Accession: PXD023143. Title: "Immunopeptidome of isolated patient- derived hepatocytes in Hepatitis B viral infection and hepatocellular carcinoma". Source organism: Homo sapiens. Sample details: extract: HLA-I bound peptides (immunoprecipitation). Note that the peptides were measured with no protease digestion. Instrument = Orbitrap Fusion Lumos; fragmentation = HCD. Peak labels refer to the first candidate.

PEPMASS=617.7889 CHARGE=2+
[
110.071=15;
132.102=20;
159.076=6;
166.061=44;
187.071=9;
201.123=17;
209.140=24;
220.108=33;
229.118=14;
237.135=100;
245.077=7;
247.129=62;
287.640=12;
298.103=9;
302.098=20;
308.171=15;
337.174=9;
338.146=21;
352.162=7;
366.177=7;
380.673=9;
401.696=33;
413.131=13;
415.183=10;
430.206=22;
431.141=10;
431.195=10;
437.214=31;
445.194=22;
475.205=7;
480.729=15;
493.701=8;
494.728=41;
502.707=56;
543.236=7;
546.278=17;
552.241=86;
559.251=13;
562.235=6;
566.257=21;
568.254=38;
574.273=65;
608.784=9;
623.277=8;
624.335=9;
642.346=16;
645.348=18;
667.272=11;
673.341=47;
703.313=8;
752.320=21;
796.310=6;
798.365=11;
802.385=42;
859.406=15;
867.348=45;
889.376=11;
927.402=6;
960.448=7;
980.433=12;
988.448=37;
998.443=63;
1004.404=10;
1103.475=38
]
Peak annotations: [(110.071, "immonium H"), (132.102, "y1"), (159.076, "EG-CO internal"), (187.071, "EG internal"), (209.140, "a2"), (229.118, "y2-H2O"), (237.135, "b2"), (245.077, "ED internal"), (247.129, "y2"), (287.640, "b5++"), (302.098, "GED internal"), (308.171, "b3"), (337.174, "b6++"), (338.146, "HAE internal"), (366.177, "EHV internal"), (401.696, "b7++"), (415.183, "y4-H2O"), (430.206, "b8++"), (431.141, "EGED internal"), (437.214, "b4"), (475.205, "HAEH internal"), (494.728, "b9++"), (543.236, "b10-H2O++"), (546.278, "a5"), (552.241, "b10++"), (559.251, "y10-H2O++"), (562.235, "y5"), (568.254, "y10++"), (574.273, "b5"), (608.784, "prec-H2O++"), (645.348, "a6"), (673.341, "b6"), (798.365, "y7"), (802.385, "b7"), (859.406, "b8"), (927.402, "y8"), (960.448, "a9"), (980.433, "y9-H2O"), (988.448, "b9"), (998.443, "y9"), (1103.475, "b10")]
Leading candidate: VHAEHVEGEDL
Chance of being right: 99%
Next best: none found
Modifications: none; Chemical formula: C52H79N15O20; Monoisotopic mass: 1233.5626 Da; Precursor error: +0.5 ppm; Bonds covered: 10 of 10; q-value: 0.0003; Species: Homo sapiens